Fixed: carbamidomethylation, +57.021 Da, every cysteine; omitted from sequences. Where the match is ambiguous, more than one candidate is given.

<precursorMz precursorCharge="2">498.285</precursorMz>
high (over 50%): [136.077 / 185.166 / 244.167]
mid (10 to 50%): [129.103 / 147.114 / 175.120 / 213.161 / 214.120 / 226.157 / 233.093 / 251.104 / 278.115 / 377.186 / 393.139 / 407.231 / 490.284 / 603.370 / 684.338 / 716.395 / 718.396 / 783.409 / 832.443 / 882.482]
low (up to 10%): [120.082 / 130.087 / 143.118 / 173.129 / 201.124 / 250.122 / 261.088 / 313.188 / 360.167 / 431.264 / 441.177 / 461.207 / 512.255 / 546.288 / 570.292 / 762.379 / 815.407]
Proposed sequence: IVVNYYPK - 99%
Monoisotopic mass: 994.5488 Da
Explained intensity: 66%
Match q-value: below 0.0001
Residues whose order the peaks leave open: none
Fragment assignments: 129.103 (y1-18) | 130.087 (y1-17) | 136.077 (Imm-Y) | 147.114 (y1) | 185.166 (a2) | 213.161 (b2) | 214.120 (VN internal) | 226.157 (y2-18) | 244.167 (y2) | 250.122 (NY-28 internal) | 278.115 (NY internal) | 313.188 (VVN internal) | 377.186 (VNY internal) | 407.231 (y3) | 441.177 (NYY internal) | 570.292 (y4) | 684.338 (y5) | 783.409 (y6) | 882.482 (y7)

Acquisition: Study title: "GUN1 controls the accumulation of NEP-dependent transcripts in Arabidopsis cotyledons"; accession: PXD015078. Sample source (organism): Arabidopsis thaliana. Experimental condition: strain: Col-0; genotype: wild type; material: seedlings (cotyledons); treatment: lincomycin; time: 6 days after sowing; extract: soluble protein fraction. The peptides come from proteins digested with trypsin. What were the spectra measured on? Q Exactive.